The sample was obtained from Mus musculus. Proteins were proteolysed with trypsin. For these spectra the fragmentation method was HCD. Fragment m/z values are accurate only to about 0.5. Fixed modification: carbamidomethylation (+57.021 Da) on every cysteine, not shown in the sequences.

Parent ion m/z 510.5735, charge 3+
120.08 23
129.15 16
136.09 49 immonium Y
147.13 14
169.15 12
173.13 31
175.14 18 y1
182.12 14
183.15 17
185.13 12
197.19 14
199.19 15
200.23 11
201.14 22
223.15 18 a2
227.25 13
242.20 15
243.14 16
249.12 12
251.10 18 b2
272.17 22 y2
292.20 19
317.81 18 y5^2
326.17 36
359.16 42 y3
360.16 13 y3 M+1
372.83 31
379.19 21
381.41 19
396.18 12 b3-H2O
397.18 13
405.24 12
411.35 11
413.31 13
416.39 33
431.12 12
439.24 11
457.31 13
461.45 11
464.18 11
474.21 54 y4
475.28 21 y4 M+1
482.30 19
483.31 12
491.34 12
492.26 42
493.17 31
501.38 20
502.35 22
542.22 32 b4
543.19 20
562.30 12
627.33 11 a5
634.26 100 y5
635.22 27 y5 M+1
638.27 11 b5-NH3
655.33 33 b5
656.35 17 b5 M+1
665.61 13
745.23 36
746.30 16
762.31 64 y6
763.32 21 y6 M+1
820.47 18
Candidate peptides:
* YSYQLLQCDSPR, probability 0.99
Mods: only the fixed ones; Chemical formula: C66H100N18O22S; Precursor mass error: +0.4 ppm; Intensity explained: 43%; Cleavages seen: 9 of 11; Protein: Histone-lysine N-methyltransferase SETD5 (Setd5, Q5XJV7); Protein positions: 1236-1247; Taxon: Mus musculus; Measured neutral mass: 1528.699 Da